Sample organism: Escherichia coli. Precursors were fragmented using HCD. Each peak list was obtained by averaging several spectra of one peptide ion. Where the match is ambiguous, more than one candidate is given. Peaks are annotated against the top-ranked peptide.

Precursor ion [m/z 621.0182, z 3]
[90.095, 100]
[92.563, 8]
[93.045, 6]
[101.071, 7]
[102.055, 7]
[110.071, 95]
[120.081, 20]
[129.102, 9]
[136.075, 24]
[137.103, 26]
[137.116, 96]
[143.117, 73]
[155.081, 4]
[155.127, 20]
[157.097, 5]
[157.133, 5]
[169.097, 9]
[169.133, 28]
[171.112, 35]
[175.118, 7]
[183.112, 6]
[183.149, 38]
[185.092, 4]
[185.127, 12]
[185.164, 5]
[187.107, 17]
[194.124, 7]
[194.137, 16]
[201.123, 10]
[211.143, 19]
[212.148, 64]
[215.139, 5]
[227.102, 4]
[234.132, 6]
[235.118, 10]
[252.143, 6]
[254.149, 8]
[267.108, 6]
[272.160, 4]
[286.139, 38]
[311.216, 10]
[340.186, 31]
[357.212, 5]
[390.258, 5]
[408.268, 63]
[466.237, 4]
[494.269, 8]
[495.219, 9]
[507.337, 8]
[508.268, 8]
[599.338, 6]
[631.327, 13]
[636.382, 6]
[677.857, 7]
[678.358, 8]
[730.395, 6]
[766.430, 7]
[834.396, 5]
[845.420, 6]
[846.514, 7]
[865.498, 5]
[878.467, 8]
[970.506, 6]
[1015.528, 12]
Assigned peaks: y1 at 155.127, y2 at 212.148, y3 at 311.216, y4 at 408.268, y5 at 507.337, y6 at 636.382, y8 at 846.514, b2 at 171.112, b3 at 286.139, b8 at 878.467, b9 at 1015.528, b9(2+) at 508.268, b12(2+) at 677.857, y1-18 at 137.116, y2-18 at 194.137, y4-18 at 390.258, a2 at 143.117, int(VG-28) at 129.102, int(VG) at 157.097, int(PI-28) at 183.149, int(PI) at 211.143, int(HP) at 235.118, int(K(+8)D) at 252.143, int(PVG) at 254.149, int(EH) at 267.108, int(PIE) at 340.186, int(DVK(+8)D) at 466.237, int(K(+8)DLE) at 494.269, int(DLEH) at 495.219, imm(E) at 102.055, imm(H) at 110.071, b12(2+)+i at 678.358
Call: GLDVK(+8)DLEHPIEVPVGK(+8)
Match confidence: 99%
Alternative assignments: none
Backbone bonds with an ion: 10 of 16
Organism: Escherichia coli